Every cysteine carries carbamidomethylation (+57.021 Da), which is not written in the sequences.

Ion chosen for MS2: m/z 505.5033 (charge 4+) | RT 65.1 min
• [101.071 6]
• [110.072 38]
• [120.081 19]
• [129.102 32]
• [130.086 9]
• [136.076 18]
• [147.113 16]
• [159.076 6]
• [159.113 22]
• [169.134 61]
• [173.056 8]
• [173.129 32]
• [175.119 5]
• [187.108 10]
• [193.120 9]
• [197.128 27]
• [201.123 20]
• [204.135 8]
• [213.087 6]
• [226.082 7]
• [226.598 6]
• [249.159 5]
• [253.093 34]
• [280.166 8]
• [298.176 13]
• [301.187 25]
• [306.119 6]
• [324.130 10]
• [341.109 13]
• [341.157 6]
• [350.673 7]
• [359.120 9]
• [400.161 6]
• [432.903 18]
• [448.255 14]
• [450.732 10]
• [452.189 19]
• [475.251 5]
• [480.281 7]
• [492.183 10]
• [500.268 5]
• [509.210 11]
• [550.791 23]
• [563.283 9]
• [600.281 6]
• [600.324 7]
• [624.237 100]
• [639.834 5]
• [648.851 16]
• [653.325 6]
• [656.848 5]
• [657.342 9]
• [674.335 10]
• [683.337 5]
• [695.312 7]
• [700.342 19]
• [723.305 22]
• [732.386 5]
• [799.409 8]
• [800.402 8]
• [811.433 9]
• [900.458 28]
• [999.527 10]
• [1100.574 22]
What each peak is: Q immonium (101.071) | H immonium (110.072) | F immonium (120.081) | y1-18 (129.102) | y1-17 (130.086) | y1 (147.113) | int(VP-28) (169.134) | int(GD) (173.056) | int(VT-28) (173.129) | y2-17 (187.108) | int(VP) (197.128) | int(VT) (201.123) | y2 (204.135) | b4^2 (226.598) | b2 (253.093) | int(PVT-18) (280.166) | int(PVT) (298.176) | y3 (301.187) | b3-18 (306.119) | b3 (324.130) | y6^2 (350.673) | int(HDF) (400.161) | y12^3 (432.903) | y4 (448.255) | y8^2 (450.732) | b4 (452.189) | b5-17 (492.183) | y9^2 (500.268) | b5 (509.210) | y10^2 (550.791) | y5 (563.283) | y11^2 (600.324) | b6 (624.237) | y12^2 (648.851) | a7 (695.312) | y6 (700.342) | b7 (723.305) | y7 (799.409) | y8 (900.458) | y9 (999.527) | y10 (1100.574)
Putative peptide: HDAQGDVPVTVTVHDFPGK
Probability: 99%
Other possibilities: none
Monoisotopic mass: 2017.9858 Da | Source protein: Complement C3 (C3, P01024) | Location: 47-65 | Order not fixed by the main ion series: H1-D2

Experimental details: organism=Homo sapiens. Conditions of this sample: material: saliva; clinical group: healthy; fraction: 6. The fragments were produced by HCD.